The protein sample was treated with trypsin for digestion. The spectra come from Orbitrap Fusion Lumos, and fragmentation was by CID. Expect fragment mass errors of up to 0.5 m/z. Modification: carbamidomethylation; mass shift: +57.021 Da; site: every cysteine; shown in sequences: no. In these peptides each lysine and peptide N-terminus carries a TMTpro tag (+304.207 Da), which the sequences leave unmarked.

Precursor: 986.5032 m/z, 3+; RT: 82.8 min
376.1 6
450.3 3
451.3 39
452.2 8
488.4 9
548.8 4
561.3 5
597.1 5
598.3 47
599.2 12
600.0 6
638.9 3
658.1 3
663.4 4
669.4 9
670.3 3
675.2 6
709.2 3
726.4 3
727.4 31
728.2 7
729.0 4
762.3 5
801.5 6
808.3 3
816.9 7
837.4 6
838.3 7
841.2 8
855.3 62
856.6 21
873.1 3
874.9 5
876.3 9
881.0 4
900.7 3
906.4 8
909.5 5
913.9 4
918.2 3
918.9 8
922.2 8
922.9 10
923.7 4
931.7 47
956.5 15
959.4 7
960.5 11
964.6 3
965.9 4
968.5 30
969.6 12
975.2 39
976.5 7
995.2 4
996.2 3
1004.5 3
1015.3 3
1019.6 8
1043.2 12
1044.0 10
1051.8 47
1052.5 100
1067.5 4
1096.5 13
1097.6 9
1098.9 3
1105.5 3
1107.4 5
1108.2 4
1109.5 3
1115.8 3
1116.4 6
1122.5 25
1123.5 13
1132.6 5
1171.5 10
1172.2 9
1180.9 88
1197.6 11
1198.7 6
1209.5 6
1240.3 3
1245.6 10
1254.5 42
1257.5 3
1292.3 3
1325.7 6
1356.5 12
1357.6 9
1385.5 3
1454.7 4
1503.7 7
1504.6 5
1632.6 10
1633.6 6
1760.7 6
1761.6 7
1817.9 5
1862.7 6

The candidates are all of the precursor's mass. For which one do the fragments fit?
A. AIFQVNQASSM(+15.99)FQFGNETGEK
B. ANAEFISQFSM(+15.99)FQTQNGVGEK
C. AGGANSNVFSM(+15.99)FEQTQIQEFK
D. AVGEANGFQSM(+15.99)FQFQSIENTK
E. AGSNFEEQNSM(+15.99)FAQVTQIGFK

AGGANSNVFSM(+15.99)FEQTQIQEFK, listed as C. Match counts for b and y ions: 4 for A, 7 for B, 27 for C, 4 for D and 5 for E.

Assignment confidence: 99%
Matched peaks: b_19++ at 1180.9 | y_4 at 855.3 | y_2 at 598.3 | b_17++ at 1051.8 | b_15++ at 931.7 | b_20++ at 1254.5 | b_8 at 975.2 | y_1 at 451.3 | y_3 at 727.4 | y_5 at 968.5 | b_9 at 1122.5 | b_9 isotope at 1123.5 | y_6 at 1096.5 | b_17-H2O++ at 1043.2 | y_2 isotope at 599.2 | y_5 isotope at 969.6 | b_11 at 1356.5 | y_7 at 1197.6 | b_19-H2O++ at 1171.5 | b_20-H2O++ or b_20-NH3++ at 1245.6 | b_13 at 1632.6 | b_7 at 876.3 | b_11 isotope at 1357.6 | b_8++ at 488.4 | y_6 isotope at 1097.6 | b_15-H2O++ at 922.2 | y_1 isotope at 452.2 | y_4-NH3 at 838.3 | b_13++ at 816.9 | y_3 isotope at 728.2 | b_12 at 1503.7 | b_14 isotope at 1761.6 | y_10++ at 801.5 | y_7 isotope at 1198.7 | b_14 at 1760.7 | b_13 isotope at 1633.6 | y_8 at 1325.7 | b_1 at 376.1 | y_4-H2O at 837.4 | b_10 at 1209.5 | b_6 at 762.3 | y_11++ at 874.9 | b_12 isotope at 1504.6 | b_4 at 561.3 | y_9 at 1454.7 | y_8++ at 663.4 | y_6++ at 548.8 | b_14++ at 881.0 | b_9-NH3 at 1105.5